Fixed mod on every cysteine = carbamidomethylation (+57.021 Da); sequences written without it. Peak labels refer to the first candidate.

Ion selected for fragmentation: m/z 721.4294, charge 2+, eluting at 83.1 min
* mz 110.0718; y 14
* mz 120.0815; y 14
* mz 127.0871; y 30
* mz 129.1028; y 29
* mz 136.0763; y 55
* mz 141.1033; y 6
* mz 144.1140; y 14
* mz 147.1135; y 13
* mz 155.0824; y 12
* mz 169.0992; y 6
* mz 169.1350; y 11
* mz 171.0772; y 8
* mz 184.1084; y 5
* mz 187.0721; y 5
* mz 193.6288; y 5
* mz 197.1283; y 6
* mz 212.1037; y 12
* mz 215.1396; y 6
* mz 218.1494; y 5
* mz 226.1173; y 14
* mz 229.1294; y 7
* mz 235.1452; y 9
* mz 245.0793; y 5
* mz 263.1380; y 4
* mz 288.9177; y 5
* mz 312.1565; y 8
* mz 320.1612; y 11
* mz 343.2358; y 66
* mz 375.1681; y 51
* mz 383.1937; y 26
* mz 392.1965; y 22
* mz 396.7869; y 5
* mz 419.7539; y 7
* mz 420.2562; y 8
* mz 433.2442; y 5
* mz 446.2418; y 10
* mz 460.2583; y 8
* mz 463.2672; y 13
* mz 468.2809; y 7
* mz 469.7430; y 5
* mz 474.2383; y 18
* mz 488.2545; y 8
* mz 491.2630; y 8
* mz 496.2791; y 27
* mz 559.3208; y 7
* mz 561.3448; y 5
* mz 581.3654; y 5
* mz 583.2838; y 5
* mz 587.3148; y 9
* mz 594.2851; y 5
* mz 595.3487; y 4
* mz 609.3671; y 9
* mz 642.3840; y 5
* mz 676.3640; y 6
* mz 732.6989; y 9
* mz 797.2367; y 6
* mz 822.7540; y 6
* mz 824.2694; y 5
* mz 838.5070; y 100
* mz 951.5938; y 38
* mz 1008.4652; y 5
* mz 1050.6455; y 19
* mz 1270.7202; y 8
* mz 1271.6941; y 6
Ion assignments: 129.1028: y1-H2O, 136.0763: imm Y, 144.1140: a1, 147.1135: y1, 169.1350: int. PV-CO, 187.0721: int. DA, 197.1283: int. PV, 212.1037: b2-NH3, 229.1294: b2, 235.1452: int. YV-CO, 263.1380: int. YV, 312.1565: int. PVD, 320.1612: int. GYV, 343.2358: y3, 375.1681: b3-NH3, 383.1937: int. PVDA, 392.1965: b3, 419.7539: y8^2+, 420.2562: y8^2+ M+1, 433.2442: int. GYVL, 463.2672: a4, 474.2383: b4-NH3, 491.2630: b4, 496.2791: int. PVDAI, 587.3148: b5-NH3, 642.3840: y6, 838.5070: y8, 951.5938: y9, 1050.6455: y10, 1270.7202: y12
Peptide matches:
1) K[Carbamyl]GYVLPVDAIPVK | fairly high
PTMs: carbamylation on K1
Formula: C68H112N16O18
Calculated mass: 1440.8341 Da
Mass error: +7.1 ppm
Explained intensity: 70%
Bond coverage: 8 of 12
Protein's organism: Pogona vitticeps

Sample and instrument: Species in the dataset: Anolis carolinensis and Pogona vitticeps. Sample conditions: material: back skin. The proteins underwent trypsin digestion. Instrument: Orbitrap Exploris 480; fragmentation: HCD.